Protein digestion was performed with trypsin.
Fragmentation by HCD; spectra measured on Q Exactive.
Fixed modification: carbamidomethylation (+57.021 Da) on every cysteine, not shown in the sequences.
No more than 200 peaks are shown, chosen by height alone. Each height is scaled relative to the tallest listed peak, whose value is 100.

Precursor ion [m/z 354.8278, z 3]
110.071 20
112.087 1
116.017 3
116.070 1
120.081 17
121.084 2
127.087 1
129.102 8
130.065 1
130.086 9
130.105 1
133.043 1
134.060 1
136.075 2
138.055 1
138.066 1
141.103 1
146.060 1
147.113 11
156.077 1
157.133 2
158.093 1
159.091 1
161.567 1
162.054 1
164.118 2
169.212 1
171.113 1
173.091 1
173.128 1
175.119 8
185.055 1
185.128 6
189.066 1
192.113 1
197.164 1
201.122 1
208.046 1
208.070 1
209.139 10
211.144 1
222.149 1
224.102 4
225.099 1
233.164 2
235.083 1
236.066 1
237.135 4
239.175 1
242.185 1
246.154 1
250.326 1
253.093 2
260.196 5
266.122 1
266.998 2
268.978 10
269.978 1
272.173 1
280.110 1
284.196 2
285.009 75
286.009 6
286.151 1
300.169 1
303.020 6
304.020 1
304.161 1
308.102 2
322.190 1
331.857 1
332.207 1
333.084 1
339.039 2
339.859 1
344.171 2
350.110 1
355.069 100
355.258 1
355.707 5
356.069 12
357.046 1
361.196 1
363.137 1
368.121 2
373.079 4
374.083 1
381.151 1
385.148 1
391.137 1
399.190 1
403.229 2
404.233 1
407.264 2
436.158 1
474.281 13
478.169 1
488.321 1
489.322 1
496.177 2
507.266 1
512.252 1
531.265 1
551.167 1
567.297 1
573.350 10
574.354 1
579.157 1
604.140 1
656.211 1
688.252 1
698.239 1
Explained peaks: 147.113 is y1 +K | 260.196 is y2 +I | 407.264 is y3 +F | 567.297 is y4 +C | 368.121 is b3 +DDH | 496.177 is b4 +Q | 656.211 is b5 +C | 129.102 is y1-H2O | 130.086 is y1-NH3 | 242.185 is y2-H2O | 350.110 is b3-H2O | 478.169 is b4-H2O | 381.151 is internal DHQ | 110.071 is H immonium | 120.081 is F immonium | 133.043 is C(cam) immonium | 121.084 is F immonium+i | 130.105 is y1-H2O+i
Suggested sequence: DDHQCFIK
Confidence: confident
Error: +1.4 ppm
Share of listed intensity explained: 19%
Bonds covered: 5 of 7
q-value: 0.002
Neutral mass: 1061.462 Da
Order not fixed by the main ion series: D1-H3